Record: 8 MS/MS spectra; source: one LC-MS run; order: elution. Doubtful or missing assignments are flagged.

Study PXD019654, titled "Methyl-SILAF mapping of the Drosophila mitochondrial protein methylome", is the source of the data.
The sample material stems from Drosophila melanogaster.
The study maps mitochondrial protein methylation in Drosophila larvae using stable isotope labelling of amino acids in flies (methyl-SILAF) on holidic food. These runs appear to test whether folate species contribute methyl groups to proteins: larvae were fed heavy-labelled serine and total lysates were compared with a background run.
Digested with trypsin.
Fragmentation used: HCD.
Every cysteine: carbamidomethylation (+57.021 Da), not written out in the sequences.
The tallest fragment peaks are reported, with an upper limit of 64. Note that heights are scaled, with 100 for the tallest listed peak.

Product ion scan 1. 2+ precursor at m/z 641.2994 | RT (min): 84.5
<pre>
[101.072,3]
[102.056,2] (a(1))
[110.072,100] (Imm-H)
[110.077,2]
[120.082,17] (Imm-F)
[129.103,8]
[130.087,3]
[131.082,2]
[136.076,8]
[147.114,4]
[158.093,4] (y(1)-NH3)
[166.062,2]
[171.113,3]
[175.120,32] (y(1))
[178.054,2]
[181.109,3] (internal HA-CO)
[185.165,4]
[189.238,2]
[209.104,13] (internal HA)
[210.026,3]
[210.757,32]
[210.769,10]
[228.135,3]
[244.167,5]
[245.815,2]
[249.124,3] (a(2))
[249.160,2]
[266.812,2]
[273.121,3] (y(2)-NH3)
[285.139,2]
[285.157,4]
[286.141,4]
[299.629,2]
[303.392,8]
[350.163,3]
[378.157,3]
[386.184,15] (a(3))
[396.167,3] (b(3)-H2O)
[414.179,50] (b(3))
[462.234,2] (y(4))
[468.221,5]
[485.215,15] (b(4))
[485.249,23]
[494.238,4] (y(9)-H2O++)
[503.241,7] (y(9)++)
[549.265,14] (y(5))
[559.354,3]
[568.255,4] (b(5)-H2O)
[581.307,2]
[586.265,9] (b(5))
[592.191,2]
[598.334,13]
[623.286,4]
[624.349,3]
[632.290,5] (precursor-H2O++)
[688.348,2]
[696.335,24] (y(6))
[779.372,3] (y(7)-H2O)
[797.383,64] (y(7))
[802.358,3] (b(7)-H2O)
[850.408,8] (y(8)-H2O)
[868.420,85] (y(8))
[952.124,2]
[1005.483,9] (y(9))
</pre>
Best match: (fo)-TFHATFSTADR (85%)

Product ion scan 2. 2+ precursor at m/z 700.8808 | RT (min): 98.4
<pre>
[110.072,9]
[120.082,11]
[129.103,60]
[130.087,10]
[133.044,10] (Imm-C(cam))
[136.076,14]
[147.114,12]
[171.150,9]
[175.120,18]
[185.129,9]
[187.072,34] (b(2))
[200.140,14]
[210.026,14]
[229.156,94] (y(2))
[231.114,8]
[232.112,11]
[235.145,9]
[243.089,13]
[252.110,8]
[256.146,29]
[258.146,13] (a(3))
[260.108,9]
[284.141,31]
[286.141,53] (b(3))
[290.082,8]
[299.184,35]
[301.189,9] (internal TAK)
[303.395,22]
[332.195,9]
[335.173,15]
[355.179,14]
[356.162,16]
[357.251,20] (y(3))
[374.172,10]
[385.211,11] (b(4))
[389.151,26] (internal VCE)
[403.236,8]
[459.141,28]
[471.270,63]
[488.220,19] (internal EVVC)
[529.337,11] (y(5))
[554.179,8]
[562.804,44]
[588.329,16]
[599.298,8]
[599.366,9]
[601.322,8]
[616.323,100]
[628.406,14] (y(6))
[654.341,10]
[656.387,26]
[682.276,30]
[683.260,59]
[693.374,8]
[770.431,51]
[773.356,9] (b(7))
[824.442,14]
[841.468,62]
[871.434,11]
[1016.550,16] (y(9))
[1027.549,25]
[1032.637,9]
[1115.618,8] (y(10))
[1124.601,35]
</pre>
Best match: GEVVCEVVTAKPL (99%)

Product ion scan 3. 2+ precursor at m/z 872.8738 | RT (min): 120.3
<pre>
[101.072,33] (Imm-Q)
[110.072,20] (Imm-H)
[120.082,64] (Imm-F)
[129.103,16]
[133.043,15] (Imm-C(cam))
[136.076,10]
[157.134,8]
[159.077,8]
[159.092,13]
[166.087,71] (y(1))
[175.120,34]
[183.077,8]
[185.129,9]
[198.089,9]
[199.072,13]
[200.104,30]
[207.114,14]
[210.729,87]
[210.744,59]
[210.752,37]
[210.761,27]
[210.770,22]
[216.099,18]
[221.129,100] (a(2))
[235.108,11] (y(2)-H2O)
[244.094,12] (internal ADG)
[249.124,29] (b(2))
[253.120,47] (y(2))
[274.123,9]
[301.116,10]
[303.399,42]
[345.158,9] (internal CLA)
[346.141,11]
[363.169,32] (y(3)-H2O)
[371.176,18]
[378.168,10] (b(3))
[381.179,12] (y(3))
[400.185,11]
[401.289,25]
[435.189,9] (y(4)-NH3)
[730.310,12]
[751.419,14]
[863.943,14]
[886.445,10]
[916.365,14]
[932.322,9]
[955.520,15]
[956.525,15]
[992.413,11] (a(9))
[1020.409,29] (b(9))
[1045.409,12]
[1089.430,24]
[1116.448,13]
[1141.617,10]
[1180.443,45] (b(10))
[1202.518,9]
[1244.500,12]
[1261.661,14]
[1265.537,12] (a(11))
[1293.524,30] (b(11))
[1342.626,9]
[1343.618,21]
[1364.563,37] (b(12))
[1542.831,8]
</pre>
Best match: TFEADGHDFCLAQSF (99%)

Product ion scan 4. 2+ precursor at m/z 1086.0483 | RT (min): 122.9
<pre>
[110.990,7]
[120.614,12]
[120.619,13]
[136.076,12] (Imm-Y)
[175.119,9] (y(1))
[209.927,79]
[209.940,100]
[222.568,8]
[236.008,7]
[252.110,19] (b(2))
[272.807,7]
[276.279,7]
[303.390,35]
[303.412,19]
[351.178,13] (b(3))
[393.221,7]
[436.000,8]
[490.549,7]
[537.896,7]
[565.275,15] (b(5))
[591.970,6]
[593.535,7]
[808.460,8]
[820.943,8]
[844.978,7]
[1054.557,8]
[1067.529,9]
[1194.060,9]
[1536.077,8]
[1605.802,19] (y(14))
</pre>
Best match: HNVVDPLQAAQQYTMEGLR with an M+1 precursor (60%)

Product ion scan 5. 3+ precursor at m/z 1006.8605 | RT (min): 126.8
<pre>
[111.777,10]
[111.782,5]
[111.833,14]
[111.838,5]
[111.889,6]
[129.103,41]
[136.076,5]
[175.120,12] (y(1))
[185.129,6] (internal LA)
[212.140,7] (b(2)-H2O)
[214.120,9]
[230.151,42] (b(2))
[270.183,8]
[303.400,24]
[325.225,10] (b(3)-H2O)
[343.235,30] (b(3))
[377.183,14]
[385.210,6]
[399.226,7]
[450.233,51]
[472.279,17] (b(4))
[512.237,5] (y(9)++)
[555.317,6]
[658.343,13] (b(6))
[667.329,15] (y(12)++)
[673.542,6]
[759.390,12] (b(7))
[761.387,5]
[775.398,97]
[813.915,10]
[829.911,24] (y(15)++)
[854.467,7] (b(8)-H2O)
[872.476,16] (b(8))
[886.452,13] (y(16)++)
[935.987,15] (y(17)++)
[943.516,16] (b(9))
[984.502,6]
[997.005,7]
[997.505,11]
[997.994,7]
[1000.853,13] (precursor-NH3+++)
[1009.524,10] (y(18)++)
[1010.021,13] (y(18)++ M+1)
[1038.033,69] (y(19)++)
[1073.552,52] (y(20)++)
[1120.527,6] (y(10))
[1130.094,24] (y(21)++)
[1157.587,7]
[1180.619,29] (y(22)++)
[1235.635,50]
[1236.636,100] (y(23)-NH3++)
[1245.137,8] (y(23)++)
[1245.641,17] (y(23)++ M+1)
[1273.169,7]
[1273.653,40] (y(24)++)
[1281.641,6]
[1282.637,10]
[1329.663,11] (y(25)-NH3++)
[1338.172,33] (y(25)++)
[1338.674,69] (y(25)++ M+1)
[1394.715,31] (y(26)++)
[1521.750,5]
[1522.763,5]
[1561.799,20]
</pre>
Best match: TKIEGETLAGFVLPVEGRPQEFAVGCGR with an M+1 precursor (99%)

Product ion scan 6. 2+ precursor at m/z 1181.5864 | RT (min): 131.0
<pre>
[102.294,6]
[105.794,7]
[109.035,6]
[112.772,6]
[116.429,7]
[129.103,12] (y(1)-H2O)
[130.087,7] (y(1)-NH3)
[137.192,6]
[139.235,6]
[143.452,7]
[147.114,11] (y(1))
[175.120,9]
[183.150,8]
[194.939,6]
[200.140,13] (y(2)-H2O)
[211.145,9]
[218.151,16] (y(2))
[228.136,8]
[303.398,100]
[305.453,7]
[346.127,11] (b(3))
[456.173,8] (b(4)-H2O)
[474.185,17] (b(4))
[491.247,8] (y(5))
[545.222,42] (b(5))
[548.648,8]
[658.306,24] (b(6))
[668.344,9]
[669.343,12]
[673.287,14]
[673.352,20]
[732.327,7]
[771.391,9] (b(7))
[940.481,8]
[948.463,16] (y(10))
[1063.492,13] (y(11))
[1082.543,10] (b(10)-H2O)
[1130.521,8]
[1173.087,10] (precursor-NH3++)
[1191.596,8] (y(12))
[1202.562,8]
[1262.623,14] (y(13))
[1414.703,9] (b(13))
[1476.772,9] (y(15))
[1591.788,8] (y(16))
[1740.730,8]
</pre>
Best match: (fo)-TSEQALLDTIAKDGAISEASDAK (90%)

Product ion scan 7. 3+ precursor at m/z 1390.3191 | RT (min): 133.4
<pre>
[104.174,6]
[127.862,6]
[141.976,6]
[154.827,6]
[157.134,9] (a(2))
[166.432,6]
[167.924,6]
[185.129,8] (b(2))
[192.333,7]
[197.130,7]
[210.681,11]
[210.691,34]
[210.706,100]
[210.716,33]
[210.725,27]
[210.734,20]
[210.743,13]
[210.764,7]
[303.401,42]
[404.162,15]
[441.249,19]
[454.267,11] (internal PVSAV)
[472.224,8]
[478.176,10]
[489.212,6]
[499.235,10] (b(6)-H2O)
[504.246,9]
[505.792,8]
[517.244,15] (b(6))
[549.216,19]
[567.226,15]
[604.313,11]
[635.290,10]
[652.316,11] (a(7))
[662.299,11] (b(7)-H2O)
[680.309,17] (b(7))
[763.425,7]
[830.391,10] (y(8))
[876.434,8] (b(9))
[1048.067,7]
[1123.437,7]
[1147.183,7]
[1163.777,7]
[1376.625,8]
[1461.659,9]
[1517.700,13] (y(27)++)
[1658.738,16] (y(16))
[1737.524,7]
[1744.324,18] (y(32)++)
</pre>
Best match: ALSGGMYPVSAVLCN(deam)DQVMLCIKPGEHGSTYGGNPLGCR with an M+2 precursor (45%) / ALSGGMYPVSAVLCNDQ(deam)VMLCIKPGEHGSTYGGNPLGCR with an M+2 precursor (15%)

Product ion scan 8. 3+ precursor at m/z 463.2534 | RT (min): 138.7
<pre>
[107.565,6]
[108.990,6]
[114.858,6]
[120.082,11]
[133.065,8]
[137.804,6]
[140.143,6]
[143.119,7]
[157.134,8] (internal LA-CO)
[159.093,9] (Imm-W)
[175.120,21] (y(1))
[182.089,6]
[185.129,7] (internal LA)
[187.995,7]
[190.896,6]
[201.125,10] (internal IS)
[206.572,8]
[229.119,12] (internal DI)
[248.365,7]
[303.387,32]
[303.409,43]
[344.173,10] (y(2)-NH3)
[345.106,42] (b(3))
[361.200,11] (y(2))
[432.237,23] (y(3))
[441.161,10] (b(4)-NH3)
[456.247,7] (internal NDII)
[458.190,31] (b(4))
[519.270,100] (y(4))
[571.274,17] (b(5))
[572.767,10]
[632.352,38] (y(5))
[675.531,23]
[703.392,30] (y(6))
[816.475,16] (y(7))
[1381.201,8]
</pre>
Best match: DNDIILAISAWR with an M+1 precursor (99%)